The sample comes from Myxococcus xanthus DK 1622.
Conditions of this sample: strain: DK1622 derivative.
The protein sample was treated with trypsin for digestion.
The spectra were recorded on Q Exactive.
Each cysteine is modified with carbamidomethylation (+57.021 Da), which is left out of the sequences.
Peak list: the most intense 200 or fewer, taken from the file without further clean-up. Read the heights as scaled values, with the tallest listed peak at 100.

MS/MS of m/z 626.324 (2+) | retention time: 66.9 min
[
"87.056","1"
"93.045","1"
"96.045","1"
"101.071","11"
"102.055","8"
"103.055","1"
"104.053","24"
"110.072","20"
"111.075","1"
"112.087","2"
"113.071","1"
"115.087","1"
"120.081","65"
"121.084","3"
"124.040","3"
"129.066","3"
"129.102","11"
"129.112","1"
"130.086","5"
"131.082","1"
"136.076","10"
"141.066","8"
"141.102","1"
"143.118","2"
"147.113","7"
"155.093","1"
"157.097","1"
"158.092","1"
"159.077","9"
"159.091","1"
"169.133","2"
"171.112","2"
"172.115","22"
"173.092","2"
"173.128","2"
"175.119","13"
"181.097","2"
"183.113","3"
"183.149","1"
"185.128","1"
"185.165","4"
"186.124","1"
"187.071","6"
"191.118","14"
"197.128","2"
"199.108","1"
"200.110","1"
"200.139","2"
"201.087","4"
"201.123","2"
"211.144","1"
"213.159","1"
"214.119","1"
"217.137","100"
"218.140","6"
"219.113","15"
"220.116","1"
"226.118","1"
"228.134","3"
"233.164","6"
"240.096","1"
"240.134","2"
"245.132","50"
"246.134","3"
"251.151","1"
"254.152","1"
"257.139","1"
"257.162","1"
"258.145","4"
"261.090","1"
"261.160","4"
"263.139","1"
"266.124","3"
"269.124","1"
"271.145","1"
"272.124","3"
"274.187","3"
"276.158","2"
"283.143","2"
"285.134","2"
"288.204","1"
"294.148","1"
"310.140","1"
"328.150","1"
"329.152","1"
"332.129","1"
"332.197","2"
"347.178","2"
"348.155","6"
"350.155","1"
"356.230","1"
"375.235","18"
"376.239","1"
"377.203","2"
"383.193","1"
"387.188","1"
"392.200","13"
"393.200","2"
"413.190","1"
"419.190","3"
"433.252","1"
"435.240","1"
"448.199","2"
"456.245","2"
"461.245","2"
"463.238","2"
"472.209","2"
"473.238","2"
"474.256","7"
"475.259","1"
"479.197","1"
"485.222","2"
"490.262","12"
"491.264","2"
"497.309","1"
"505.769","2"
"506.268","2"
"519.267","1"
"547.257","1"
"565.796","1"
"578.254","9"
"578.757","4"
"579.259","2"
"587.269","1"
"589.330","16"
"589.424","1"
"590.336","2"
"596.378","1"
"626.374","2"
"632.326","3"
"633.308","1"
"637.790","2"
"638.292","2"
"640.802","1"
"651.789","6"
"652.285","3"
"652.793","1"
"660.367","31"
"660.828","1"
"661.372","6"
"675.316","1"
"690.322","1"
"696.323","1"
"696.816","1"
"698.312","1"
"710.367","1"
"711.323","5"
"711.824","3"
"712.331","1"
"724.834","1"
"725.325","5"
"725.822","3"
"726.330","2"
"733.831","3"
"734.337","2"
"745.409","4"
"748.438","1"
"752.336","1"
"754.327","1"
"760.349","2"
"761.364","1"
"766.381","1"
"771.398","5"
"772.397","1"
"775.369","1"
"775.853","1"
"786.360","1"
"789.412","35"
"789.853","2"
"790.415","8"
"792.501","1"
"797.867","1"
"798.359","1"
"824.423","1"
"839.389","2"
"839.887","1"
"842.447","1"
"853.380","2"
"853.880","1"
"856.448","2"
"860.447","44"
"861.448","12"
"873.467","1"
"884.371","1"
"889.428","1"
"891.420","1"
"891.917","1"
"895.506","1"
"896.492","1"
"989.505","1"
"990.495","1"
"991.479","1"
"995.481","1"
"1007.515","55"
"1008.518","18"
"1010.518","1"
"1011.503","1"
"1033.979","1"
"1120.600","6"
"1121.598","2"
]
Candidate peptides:
- MLFAEAVDTVR (99%)
Elemental formula: C55H90N14O17S
Theoretical neutral mass: 1250.6329 Da
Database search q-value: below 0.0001
Protein match: Fatty oxidation complex, alpha subunit (fadJ, Q1CWX2)
Residues: 635-645
Measured neutral mass: 1250.633 Da
Stretches of unproven order: none
Peak assignments: 175.119 [y1]; 274.187 [y2]; 375.235 [y3]; 490.262 [y4]; 589.330 [y5]; 660.367 [y6]; 789.412 [y7]; 860.447 [y8]; 1007.515 [y9]; 1120.600 [y10]; 245.132 [b2]; 392.200 [b3]; 463.238 [b4]; 158.092 [y1-NH3]; 257.162 [y2-NH3]; 473.238 [y4-NH3]; 771.398 [y7-H2O]; 989.505 [y9-H2O]; 990.495 [y9-NH3]; 217.137 [a2]; 435.240 [a4]; 143.118 [internal AV-CO]; 171.112 [internal AV]; 173.092 [internal AE-CO]; 173.128 [internal TV-CO]; 183.113 [internal TV-H2O]; 191.118 [internal FA-CO]; 201.087 [internal AE]; 201.123 [internal TV]; 219.113 [internal FA]; 233.164 [internal LF-CO]; 261.160 [internal LF]; 272.124 [internal AEA]; 332.197 [internal LFA]; 348.155 [internal FAE]; 387.188 [internal AVDT]; 419.190 [internal FAEA]; 102.055 [imm(E)]; 104.053 [imm(M)]; 112.087 [imm(R-NH3)]; 120.081 [imm(F)]; 129.112 [imm(R)]; 121.084 [imm(F) isotope]; 218.140 [a2 isotope]; 220.116 [internal FA isotope]; 246.134 [b2 isotope]; 376.239 [y3 isotope]; 393.200 [b3 isotope]; 491.264 [y4 isotope]; 590.336 [y5 isotope]; 661.372 [y6 isotope]; 772.397 [y7-H2O isotope]; 790.415 [y7 isotope]; 861.448 [y8 isotope]; 1008.518 [y9 isotope]; 1121.598 [y10 isotope]